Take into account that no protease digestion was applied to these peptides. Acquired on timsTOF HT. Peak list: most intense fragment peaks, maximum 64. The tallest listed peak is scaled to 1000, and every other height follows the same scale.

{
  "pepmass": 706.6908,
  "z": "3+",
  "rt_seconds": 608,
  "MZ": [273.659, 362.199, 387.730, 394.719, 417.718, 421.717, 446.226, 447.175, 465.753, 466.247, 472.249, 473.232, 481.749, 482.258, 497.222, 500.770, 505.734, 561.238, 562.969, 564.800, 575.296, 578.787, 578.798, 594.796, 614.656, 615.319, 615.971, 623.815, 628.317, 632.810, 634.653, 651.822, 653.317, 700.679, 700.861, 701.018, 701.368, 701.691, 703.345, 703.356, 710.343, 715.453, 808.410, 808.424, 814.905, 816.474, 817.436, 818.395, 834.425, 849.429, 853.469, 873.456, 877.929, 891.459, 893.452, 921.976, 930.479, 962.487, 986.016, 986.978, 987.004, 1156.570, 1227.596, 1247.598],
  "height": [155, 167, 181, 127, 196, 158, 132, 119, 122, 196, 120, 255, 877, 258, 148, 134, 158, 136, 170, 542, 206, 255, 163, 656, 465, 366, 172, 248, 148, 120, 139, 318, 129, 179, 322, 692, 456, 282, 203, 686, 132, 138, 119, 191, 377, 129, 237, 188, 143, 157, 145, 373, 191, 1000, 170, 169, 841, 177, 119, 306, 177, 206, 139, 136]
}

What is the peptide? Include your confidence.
{"FEARAQIGGPEAGKSEQSGAK": "99%"}

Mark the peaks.
362.20 (y4); 834.43 (y8); 417.72 (y8^2); 891.46 (y9); 446.23 (y9^2); 962.49 (y10); 481.75 (y10^2); 594.80 (y12^2); 651.82 (y14^2); 614.66 (y19^3); 986.02 (y20^2); 575.30 (b5); 703.36 (b6); 873.46 (b8); 930.48 (b9); 1156.57 (b11); 578.79 (b11^2); 1227.60 (b12); 814.91 (b16^2); 472.25 (y5-H2O); 473.23 (y5-NH3); 700.68 (prec-H2O^3); 701.02 (prec-NH3^3)